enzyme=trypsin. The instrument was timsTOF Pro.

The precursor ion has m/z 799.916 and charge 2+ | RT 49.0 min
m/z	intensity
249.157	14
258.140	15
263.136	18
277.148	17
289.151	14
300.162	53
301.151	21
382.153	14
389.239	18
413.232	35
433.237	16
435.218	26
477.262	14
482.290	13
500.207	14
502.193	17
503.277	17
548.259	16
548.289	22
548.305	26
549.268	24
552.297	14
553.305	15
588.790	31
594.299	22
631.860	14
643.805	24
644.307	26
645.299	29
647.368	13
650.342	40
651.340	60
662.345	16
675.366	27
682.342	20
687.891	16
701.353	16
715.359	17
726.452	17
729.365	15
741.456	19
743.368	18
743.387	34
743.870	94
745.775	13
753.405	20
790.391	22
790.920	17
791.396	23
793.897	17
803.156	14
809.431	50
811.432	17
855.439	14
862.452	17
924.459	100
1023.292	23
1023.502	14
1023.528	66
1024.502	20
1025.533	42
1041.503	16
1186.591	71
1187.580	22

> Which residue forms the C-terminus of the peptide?
Lysine, K.

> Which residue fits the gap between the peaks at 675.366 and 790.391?
The step is 115.025; aspartate (D) has residue mass 115.027 and matches it.

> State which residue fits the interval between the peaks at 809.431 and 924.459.
The gap equals 115.028 and corresponds to aspartate (D), which has a residue mass of 115.027.

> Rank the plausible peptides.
{"LGELYVDKEYLEK": 0.99}

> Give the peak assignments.
y2-H2O 258.14 | y3 389.24 | b4 413.23 | y4 552.30 | a6 647.37 | y10^2 650.34 | b11^2 662.35 | b6 675.37 | y12^2 743.37 | b7 790.39 | precursor-H2O^2 790.92 | precursor-NH3^2 791.40 | y6 809.43 | y7 924.46 | y8 1023.53 | y9 1186.59

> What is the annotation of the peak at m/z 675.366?
It is b6 at m/z 675.366: the first 6 residues (LGELYV), charge 1+.

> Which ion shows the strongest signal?
The ion y7 gives the peak at m/z 924.459; it corresponds to the last 7 residues (DKEYLEK), charge 1+.